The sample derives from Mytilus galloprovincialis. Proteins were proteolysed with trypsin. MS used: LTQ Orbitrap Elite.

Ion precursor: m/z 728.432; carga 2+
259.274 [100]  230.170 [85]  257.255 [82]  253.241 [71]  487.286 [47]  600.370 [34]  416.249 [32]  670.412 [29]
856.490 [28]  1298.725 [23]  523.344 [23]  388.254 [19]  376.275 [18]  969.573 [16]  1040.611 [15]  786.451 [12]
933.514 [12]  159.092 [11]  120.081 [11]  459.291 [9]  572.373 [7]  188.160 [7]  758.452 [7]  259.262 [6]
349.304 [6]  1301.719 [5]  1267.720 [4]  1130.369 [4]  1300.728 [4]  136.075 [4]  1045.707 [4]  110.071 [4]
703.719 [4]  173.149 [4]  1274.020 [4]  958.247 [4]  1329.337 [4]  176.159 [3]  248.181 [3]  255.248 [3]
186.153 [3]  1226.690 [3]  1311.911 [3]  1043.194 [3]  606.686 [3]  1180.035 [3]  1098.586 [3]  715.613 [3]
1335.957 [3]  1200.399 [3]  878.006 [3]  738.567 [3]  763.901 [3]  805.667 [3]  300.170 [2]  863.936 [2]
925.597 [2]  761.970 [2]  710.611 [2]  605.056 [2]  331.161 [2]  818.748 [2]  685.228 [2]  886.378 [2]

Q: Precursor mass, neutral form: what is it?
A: 1454.849 Da, i.e. (m/z − 1.00728) × 2.

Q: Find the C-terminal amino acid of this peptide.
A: It is lysine (K).

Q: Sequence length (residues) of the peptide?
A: Residue count: 7.

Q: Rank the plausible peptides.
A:
- [+229.1629]-WALWFFK[+229.1629]	99%

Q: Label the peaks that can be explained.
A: 120.081 is imm(F), 159.092 is imm(W), 230.170 is whole tag, 376.275 is y1+, 388.254 is a1+, 416.249 is b1+, 459.291 is a2+, 487.286 is b2+, 523.344 is y2+, 572.373 is a3+, 600.370 is b3+, 670.412 is y3+, 758.452 is a4+, 786.451 is b4+, 856.490 is y4+, 933.514 is b5+, 969.573 is y5+, 1040.611 is y6+